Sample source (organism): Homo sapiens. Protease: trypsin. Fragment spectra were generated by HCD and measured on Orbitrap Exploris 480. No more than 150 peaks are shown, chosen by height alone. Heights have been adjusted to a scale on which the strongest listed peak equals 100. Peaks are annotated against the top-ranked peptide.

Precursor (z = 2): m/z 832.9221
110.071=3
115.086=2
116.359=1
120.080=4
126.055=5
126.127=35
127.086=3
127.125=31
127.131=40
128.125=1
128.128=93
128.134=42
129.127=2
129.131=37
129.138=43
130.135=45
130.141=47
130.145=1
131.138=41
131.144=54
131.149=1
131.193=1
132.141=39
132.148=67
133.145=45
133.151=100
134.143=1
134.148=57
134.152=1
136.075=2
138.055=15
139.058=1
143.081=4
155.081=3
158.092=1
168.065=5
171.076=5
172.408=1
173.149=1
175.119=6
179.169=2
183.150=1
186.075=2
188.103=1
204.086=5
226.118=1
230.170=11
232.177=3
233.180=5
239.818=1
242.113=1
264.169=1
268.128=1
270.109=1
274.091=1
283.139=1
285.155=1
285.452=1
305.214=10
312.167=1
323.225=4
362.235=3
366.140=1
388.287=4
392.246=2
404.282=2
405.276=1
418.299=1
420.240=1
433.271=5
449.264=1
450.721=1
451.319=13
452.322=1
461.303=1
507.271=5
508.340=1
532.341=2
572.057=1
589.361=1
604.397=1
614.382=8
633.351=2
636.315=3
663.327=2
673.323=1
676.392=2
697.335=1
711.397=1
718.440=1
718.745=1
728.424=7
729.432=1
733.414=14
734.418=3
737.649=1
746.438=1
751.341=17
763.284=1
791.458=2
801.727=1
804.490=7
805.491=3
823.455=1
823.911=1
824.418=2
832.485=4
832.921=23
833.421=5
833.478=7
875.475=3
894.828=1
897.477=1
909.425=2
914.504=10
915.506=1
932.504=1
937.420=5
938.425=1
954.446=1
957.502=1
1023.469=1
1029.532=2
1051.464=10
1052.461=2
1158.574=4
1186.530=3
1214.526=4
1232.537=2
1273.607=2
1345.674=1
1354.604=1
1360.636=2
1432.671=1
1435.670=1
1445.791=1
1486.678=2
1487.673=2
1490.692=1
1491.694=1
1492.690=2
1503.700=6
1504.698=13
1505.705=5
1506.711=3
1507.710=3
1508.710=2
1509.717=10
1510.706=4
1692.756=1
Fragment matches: 451.32 [y1 +K(+304.21)] | 614.38 [y2 +Y] | 728.42 [y3 +N] | 914.50 [y4 +W] | 1029.53 [y5 +D] | 1158.57 [y6 +E] | 1273.61 [y7 +D] | 392.25 [b1 +(+304.21)-S] | 507.27 [b2 +D] | 636.32 [b3 +E] | 751.34 [b4 +D] | 937.42 [b5 +W] | 1051.46 [b6 +N] | 1214.53 [b7 +Y] | 711.40 [y3-NH3] | 897.48 [y4-NH3] | 909.43 [a5] | 1023.47 [a6] | 1186.53 [a7] | 823.91 [p-H2O^2] | 832.92 [p^2] | 136.08 [imm. Y] | 305.21 [whole tag] | 126.13 [reporter] | 127.13 [reporter] | 127.13 [reporter] | 128.13 [reporter] | 128.13 [reporter] | 128.13 [reporter] | 129.13 [reporter] | 129.13 [reporter] | 129.14 [reporter] | 130.14 [reporter] | 130.14 [reporter] | 130.15 [reporter] | 131.14 [reporter] | 131.14 [reporter] | 131.15 [reporter] | 132.14 [reporter] | 132.15 [reporter] | 133.15 [reporter] | 133.15 [reporter] | 134.14 [reporter] | 134.15 [reporter] | 134.15 [reporter] | 452.32 [y1 13C] | 729.43 [y3 13C] | 833.42 [p^2 13C] | 915.51 [y4 13C] | 938.43 [b5 13C] | 1052.46 [b6 13C]
Interpretation: (+304.21)-SDEDWNYK(+304.21)
Assignment confidence: 99%
Other contenders: none close
Theoretical neutral mass: 1663.8339 Da; Intensity explained: 79%; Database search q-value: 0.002; Protein match: Fibrinogen alpha chain (FGA, P02671); Position in protein: 56-63; Species: Homo sapiens; Neutral mass: 1663.830 Da; Stretches of unproven order: none